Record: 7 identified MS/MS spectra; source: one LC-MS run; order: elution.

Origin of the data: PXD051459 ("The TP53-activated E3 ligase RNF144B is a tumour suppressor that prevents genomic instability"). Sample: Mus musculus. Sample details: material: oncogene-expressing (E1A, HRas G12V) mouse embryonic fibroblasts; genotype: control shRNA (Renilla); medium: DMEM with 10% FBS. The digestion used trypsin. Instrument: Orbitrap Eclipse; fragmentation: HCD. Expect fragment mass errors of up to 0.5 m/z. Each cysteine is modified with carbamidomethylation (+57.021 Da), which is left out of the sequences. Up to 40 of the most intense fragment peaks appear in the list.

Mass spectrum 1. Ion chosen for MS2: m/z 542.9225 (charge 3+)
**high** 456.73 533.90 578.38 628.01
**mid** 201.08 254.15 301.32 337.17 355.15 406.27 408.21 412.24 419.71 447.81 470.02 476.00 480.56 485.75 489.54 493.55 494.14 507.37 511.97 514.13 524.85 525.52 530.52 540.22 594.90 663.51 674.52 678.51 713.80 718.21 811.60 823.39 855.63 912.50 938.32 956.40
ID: EAATVAQTHGPCQEK
Certainty: almost certain, 99%
Precursor neutral mass: 1625.746 Da
Labelled peaks:
- y6+, 718.21
- y8+, 956.40
- y10++, 578.38
- y11++, 628.01
- y12++, 678.51
- y13++, 713.80
- b2+, 201.08
- y8-H2O+, 938.32
- y9-H2O++, 533.90
- b3-H2O+, 254.15
- b4-H2O+, 355.15

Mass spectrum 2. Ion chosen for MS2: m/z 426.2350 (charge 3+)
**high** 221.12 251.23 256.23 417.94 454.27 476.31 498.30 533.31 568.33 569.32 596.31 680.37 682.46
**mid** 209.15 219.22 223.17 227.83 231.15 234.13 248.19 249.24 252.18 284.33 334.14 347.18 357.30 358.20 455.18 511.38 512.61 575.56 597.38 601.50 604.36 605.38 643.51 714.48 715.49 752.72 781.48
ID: LHSEELGGPPLK
Certainty: almost certain, 99%
Precursor neutral mass: 1275.683 Da
Labelled peaks:
- y3+, 357.30
- y4+, 454.27
- y4++, 227.83
- y5+, 511.38
- y5++, 256.23
- y6+, 568.33
- b2+, 251.23
- b5+, 596.31
- a2+, 223.17
- b4++ or b2-NH3+, 234.13
- y4+ M+1, 455.18
- b5+ M+1, 597.38

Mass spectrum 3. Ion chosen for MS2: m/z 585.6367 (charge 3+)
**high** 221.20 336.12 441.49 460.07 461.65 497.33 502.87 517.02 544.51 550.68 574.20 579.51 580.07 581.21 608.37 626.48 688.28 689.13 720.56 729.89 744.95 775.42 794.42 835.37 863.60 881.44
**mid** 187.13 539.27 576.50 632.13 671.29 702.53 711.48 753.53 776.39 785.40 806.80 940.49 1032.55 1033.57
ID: RPADVSPASVSGELNAGK
Certainty: highly likely, 90%
Precursor neutral mass: 1753.888 Da
Labelled peaks:
- y7+, 688.28
- y8+, 775.42
- y11+, 1032.55
- y11++, 517.02
- b5+, 539.27
- b8+, 794.42
- b9+, 881.44
- b9++, 441.49
- y2-NH3+, 187.13
- y7-NH3+, 671.29

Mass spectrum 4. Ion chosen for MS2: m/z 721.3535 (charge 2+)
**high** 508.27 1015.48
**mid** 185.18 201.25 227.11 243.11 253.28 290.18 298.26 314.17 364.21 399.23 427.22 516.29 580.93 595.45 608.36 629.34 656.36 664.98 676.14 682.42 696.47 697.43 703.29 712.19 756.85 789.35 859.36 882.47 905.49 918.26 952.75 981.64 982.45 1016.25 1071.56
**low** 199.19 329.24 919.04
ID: ALLEPELCPEDR
Certainty: almost certain, 99%
Precursor neutral mass: 1440.692 Da
Labelled peaks:
- y2+, 290.18
- y4+, 516.29
- y6+, 789.35
- y8+, 1015.48
- y8++, 508.27
- y10++, 629.34
- b2+, 185.18
- b3+, 298.26
- b4+, 427.22
- a4+, 399.23

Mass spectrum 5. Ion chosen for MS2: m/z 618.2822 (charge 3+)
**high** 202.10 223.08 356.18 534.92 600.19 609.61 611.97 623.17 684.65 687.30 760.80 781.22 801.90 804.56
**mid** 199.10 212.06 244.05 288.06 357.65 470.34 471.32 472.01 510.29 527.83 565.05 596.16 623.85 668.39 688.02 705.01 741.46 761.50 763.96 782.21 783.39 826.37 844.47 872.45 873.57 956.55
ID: SNMFGAPEHTPDFGAFK
Certainty: almost certain, 99%
Precursor neutral mass: 1851.825 Da
Labelled peaks:
- y7+, 781.22
- y9++, 510.29
- y11++, 623.17
- y13++, 687.30
- y14++, 760.80
- y15++, 826.37
- b2+, 202.10
- b10-H2O++, 527.83
- y7+ M+1, 782.21

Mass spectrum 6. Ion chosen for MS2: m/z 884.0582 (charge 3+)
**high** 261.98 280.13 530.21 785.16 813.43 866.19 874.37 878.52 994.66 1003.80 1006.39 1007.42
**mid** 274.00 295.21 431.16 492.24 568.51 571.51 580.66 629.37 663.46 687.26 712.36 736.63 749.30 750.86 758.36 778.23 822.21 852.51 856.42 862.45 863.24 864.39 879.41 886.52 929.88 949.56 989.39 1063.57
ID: WEDVVEDGEGQEASLGATGVETEDK
Certainty: highly likely, 90%
Precursor neutral mass: 2649.153 Da
Labelled peaks:
- y2+, 261.98
- y4+, 492.24
- y8+, 878.52
- y9+, 949.56
- y10+, 1006.39
- b3+, 431.16
- b4+, 530.21
- b5+, 629.37
- b6+, 758.36
- b12++, 687.26
- y10-NH3+, 989.39
- y8+ M+1, 879.41
- y10+ M+1, 1007.42

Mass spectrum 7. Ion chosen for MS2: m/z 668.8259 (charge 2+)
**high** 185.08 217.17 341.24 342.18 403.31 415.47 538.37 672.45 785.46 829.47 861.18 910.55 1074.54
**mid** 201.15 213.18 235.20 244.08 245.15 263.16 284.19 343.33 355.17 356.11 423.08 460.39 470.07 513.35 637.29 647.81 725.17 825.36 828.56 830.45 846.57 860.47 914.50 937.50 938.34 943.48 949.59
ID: FDCELPDISLK
Certainty: almost certain, 99%
Precursor neutral mass: 1335.637 Da
Labelled peaks:
- y4+, 460.39
- y6+, 672.45
- y7+, 785.46
- y8+, 914.50
- y9+, 1074.54
- b2+, 263.16
- b3+, 423.08
- a2+, 235.20
- a5+, 637.29